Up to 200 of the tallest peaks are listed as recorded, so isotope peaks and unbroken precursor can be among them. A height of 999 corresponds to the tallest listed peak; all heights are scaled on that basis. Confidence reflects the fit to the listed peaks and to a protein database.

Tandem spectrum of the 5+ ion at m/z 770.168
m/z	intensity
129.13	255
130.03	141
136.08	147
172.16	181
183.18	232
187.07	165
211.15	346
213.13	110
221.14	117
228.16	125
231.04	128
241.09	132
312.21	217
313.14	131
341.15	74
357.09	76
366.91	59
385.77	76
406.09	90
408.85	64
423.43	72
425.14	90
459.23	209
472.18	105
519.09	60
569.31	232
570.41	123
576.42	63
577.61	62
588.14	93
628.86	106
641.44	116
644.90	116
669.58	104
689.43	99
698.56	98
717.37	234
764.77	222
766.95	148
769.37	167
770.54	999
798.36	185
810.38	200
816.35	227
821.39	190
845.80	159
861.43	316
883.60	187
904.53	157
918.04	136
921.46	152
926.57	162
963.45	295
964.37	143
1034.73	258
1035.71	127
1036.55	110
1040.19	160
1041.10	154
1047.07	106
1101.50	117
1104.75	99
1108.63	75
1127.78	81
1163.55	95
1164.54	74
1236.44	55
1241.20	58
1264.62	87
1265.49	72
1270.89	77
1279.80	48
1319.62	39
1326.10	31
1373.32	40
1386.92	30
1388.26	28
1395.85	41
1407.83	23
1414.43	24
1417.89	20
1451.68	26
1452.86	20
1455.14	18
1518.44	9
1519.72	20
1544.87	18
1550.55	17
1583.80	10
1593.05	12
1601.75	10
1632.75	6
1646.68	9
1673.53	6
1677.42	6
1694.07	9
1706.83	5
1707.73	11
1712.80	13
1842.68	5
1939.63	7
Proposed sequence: NGSFWRPPPLNPYLHGM[Oxidation]SEEQETEAFVEEPSKK
P(correct): 0.99
Also possible: n/a
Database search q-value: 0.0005
Fragment annotation: y4 (459.23) | y5 (588.14) | y6 (717.37) | y7 (816.35) | y7(2+) (408.85) | y8 (963.45) | y11 (1264.62) | y19(2+) (1104.75) | y22(3+) (861.43) | y27(2+) (1550.55) | b2 (172.16) | b4 (406.09) | b7(2+) (423.43) | y1-H2O (129.13) | y24-H2O(2+) (1395.85) | b3-H2O (241.09) | a3 (231.04) | b18(2+) or y9 (1034.73) | y10 or b20(2+) (1163.55) | p-H2O(5+) (766.95) | imm Y (136.08) | y8 M+1 (964.37) | y11 M+1 (1265.49)

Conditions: Organism of origin: Mus musculus. Conditions of this sample: strain: Swiss; material: brain synaptic membrane fraction; time: postnatal day 15; extract: co-immunoprecipitation, on-bead tryptic digest. Cleavage enzyme: trypsin. Mass spectrometer: Orbitrap Fusion. Fragmentation method: HCD. MS2 resolution: low (0.5 m/z tolerance).